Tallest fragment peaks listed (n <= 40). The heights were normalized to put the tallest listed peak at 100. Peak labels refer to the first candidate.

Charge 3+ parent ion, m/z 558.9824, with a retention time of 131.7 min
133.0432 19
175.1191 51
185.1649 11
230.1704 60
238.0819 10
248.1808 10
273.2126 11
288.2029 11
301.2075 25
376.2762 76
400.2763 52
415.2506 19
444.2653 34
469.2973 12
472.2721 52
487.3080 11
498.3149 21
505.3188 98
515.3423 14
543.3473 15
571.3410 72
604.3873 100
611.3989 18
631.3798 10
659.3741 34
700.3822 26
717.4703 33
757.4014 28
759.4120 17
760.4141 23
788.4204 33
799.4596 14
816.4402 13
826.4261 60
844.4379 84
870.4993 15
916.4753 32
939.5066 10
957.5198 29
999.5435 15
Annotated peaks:
175.1191	y(1) +R
515.3423	y(4) +ALR
444.2653	y(8)++
301.2075	b(1) +(tmt)-A
400.2763	b(2) +V
659.3741	b(4) +C(cam)V
788.4204	b(5) +E
916.4753	b(7) +AG
498.3149	y(4)-NH3
611.3989	y(5)-NH3
799.4596	y(7)-NH3
870.4993	y(8)-NH3
999.5435	y(9)-NH3
273.2126	a(1)
631.3798	a(4)
133.0432	C(cam) immonium
230.1704	cleaved tag
Proposed peptide: (tmt)-AVC(cam)VEAGMIALRR
Chance of being right: 99%
Next best: nothing close
Modifications: a TMT 6/10/11-plex tag on the N-terminus and carbamidomethylation on C3
Molecular formula: C68[13C]4H128N21[15N]O19S2
Cleavages seen: 7 of 12
Protein: 26S proteasome regulatory subunit 6A (PSMC3, P17980)
Organism: Homo sapiens
Observed mass: 1673.925 Da
Residues the ladder does not order: C3-V4, A6-G7, M8-I9, A10-R12
Apparently also in the isolation window: (tmt)-NAGVEGSLIVEK(tmt)/3 at m/z 558.67, with y(1) 376.2762, b(2) 415.2506, b(3) 472.2721, y(2) 505.3188, b(4) 571.3410, y(3) 604.3873, b(5) 700.3822, y(4) 717.4703, b(6) 757.4014, b(7) 844.4379, b(8) 957.5198

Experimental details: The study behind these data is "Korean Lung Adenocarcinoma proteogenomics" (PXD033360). The sample comes from Homo sapiens. Recorded for this sample: material: lung tissue; clinical group: never-smoker lung adenocarcinoma without EGFR or ALK alteration; extract: tryptic peptides, high-pH reversed-phase fraction, global proteome; fraction: 10. Cleaved with trypsin. Recorded with HCD fragmentation (instrument: Q Exactive).